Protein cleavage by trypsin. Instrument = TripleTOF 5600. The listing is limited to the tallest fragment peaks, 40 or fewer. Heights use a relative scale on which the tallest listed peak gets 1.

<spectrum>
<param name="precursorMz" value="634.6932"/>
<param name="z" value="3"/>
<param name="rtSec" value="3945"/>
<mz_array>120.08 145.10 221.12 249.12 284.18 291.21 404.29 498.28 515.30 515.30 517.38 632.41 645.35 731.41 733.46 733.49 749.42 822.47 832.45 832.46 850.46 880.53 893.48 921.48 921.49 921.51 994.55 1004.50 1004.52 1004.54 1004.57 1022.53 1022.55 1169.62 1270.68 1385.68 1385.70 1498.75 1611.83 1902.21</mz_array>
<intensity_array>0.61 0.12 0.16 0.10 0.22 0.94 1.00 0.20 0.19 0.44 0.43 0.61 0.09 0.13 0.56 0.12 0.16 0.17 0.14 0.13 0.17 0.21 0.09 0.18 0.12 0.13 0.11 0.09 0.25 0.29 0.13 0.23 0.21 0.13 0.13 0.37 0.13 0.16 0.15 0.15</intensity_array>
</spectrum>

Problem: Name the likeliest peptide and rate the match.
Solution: (itraq4)-RVDFSTATFTDILK(itraq4), 0.99

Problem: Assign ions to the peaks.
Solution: 249.12 (TF internal), 291.21 (y1), 404.29 (y2), 498.28 (b3-NH3), 515.30 (b3), 517.38 (y3), 632.41 (y4), 645.35 (b4-NH3), 733.46 (y5), 749.42 (b5), 832.45 (b6-H2O), 850.46 (b6), 880.53 (y6), 921.49 (b7), 1004.52 (b8-H2O), 1022.53 (b8), 1169.62 (b9), 1270.68 (b10), 1385.68 (b11), 1498.75 (b12), 1611.83 (b13)